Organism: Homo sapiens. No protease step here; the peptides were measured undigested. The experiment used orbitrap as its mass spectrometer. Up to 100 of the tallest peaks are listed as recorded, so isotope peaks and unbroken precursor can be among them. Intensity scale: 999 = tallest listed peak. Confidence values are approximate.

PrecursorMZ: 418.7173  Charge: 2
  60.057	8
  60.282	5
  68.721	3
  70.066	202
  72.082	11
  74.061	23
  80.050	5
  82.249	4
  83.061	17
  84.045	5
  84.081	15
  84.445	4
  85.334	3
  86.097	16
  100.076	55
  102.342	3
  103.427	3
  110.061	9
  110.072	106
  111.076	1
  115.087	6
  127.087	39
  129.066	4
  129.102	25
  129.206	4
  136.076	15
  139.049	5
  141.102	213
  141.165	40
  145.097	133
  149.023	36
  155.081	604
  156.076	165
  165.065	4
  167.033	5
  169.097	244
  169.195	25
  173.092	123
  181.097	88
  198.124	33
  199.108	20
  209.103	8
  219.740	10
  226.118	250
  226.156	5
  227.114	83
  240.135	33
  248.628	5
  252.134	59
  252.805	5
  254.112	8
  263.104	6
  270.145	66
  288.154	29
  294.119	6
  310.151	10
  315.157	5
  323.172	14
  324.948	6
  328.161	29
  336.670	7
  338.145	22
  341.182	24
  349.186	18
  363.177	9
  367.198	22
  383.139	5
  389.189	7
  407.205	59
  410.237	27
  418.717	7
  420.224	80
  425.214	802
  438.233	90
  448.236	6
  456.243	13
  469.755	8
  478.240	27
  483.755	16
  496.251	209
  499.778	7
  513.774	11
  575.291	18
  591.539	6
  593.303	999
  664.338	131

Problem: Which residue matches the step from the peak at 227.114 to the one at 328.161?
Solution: The residue mass of threonine (T) is 101.048, which matches the gap of 101.047.

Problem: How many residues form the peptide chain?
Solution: It has 9 residues.

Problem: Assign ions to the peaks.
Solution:
593.30	y6+
425.21	y4+
155.08	b2-H2O+
226.12	b3-H2O+
169.10	int AP
141.10	int AP-CO
496.25	y5+
70.07	imm(P)
156.08	y1+
145.10	a2+
664.34	y7+
173.09	b2+
110.07	imm(H)
438.23	int PAPTA
181.10	int PT-H2O
227.11	y2+
270.15	int TAP
407.21	y4-H2O+
252.13	int TAP-H2O
240.14	int APA
328.16	y3+
478.24	y5-H2O+
341.18	b4+
74.06	imm(T)
367.20	int PAPT
199.11	int PT
575.29	y6-H2O+
323.17	b4-H2O+
310.15	y3-H2O+
209.10	y2-H2O+
418.72	prec++
248.63	y5++
111.08	imm(H) iso1

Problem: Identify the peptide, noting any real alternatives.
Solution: ATAPAPTAH
Confidence: 0.99

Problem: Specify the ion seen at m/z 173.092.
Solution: The peak at m/z 173.092 is assigned to b2+, which represents the first 2 residues (AT), charge 1+.